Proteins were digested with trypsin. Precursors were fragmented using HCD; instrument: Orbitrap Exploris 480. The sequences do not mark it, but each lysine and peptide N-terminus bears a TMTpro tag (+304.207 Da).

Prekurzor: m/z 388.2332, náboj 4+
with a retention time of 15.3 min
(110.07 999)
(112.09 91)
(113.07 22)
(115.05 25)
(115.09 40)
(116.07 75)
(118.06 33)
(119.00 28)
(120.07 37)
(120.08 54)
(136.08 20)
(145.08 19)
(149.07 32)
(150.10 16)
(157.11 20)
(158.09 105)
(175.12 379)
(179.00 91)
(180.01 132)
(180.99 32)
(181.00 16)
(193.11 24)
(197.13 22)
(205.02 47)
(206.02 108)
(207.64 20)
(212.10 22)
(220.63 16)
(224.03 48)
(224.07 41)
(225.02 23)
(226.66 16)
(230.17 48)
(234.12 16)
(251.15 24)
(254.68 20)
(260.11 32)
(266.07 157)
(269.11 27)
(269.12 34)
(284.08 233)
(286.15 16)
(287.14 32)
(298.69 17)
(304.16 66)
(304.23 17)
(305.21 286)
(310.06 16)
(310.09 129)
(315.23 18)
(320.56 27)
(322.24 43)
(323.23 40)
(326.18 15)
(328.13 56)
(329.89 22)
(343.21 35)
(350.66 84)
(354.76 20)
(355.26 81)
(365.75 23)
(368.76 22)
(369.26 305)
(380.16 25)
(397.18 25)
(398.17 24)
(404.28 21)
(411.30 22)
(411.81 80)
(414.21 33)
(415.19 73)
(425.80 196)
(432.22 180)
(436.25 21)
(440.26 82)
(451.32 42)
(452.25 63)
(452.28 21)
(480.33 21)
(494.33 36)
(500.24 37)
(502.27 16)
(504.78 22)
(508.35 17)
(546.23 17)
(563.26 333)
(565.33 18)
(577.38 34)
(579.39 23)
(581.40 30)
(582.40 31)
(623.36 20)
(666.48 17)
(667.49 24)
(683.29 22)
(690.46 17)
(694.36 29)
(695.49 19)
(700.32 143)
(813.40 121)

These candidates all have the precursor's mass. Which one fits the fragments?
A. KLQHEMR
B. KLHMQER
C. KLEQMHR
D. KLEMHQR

B, sequence KLHMQER. Matched b and y ions: 6 for A, 11 for B, 6 for C and 6 for D.

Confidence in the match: 99%
Explained peaks: H immonium at 110.07, R-NH3 immonium at 112.09, y1-H2O at 157.11, y1-NH3 at 158.09, y1 at 175.12, internal LH at 251.15, internal MQ at 260.11, internal HM at 269.11, y2-H2O at 286.15, y2-NH3 at 287.14, y2 at 304.16, whole tag at 305.21, b3^3+ at 329.89, y5^2+ at 350.66, b1^2+ at 369.26, y3-H2O at 414.21, y3-NH3 at 415.19, b2^2+ at 425.80, y3 at 432.22, b3^2+ at 494.33, y4-NH3 at 546.23, y4 at 563.26, y5-NH3 at 683.29, y5 at 700.32, y6 at 813.40